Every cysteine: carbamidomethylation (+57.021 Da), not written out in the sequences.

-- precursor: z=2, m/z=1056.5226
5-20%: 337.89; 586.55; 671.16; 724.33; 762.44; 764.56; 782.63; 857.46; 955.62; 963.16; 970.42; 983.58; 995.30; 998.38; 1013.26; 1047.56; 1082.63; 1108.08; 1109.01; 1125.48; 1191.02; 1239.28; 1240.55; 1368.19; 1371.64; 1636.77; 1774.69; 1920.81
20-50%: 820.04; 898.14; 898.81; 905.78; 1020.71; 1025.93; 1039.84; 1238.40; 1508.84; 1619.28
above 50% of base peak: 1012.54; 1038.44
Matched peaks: 337.89 (y2), 898.14 (y7), 1012.54 (y8), 1125.48 (y9), 1238.40 (y10), 1508.84 (y13), 1636.77 (y14), 1774.69 (b16), 995.30 (y8-NH3), 857.46 (b8-NH3), 970.42 (b9-NH3), 1082.63 (b10-H2O), 1920.81 (b17-NH3), 1047.56 (precursor-H2O^2), 1239.28 (y10 13C)
Best match: TQFVQNGVLLNTQDTDYR
ID confidence: 90%
Alternative assignments: none
Formula: C91H142N26O32
Monoisotopic mass: 2111.0283 Da
Species: Serendipita vermifera
Precursor neutral mass: 2111.031 Da
Residues the ladder does not order: T1-V4, N6-V8, T12-D16, Y17-R18

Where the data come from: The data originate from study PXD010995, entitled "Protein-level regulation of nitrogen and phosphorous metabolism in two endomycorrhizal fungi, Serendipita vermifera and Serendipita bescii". organism=Serendipita vermifera MAFF 305830. The study characterises how two endomycorrhizal Serendipitaceae fungi, Serendipita vermifera and Serendipita bescii, respond at the protein level to nitrogen or phosphorus starvation in vitro. Each fungus was grown in control, nitrogen-starved and phosphorus-starved conditions in biological triplicate, and the culture supernatant proteome was profiled, mostly with duplicate injections. Recorded for this sample: method: 2D LC-MS/MS, LTQ Orbitrap. The enzyme used for digestion was trypsin. Fragment m/z values are accurate only to about 0.5.